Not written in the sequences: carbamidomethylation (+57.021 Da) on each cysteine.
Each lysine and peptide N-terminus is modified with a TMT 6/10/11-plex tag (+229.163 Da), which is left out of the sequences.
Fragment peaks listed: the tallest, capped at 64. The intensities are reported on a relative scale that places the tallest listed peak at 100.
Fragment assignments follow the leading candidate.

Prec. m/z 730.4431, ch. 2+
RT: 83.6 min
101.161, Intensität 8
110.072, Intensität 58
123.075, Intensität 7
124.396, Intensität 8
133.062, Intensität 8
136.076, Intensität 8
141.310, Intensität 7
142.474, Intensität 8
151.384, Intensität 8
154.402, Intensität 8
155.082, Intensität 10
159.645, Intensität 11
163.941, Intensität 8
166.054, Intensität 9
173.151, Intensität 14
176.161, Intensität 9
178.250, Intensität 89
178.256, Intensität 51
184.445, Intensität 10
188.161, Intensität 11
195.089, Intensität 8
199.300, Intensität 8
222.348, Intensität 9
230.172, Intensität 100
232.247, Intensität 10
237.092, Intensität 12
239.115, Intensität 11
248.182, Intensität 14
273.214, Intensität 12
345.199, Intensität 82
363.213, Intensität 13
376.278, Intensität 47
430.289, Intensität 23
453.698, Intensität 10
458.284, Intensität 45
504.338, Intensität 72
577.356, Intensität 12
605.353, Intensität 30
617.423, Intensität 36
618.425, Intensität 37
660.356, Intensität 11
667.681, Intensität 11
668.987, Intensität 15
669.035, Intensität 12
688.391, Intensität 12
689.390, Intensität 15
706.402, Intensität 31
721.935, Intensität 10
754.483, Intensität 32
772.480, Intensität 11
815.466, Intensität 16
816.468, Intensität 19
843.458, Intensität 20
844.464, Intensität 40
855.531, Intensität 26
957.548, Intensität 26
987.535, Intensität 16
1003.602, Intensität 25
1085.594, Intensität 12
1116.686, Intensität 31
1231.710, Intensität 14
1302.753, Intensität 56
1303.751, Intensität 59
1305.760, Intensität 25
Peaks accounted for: 376.278 y1+ | 504.338 y2+ | 617.423 y3+ | 754.483 y4+ | 855.531 y5+ | 345.199 b1+ | 458.284 b2+ | 605.353 b3+ | 706.402 b4+ | 843.458 b5+ | 688.391 b4-H2O+ | 430.289 a2+ | 577.356 a3+ | 815.466 a5+ | 721.935 p-NH3++ | 110.072 imm. H | 230.172 cleaved tag
Candidate: DLFTHLQK
P(correct): 99%
Modified residues: only the fixed ones
Theoretical neutral mass: 1458.8600 Da
Mass error: +7.9 ppm
From protein: ABC transporter related (Dhaf_2528, B8FUE1)
Order not shown by the fragments: none

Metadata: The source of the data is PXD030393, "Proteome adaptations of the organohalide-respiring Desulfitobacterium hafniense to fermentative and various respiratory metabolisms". The sample under study is from Desulfitobacterium hafniense DCB-2. The sample: strain: DCB-2; material: cells; extract: OFF-Gel peptide fraction; fraction: 09. Proteolysis was carried out with trypsin. Fragmentation was carried out by HCD, with Orbitrap Fusion Lumos as the instrument.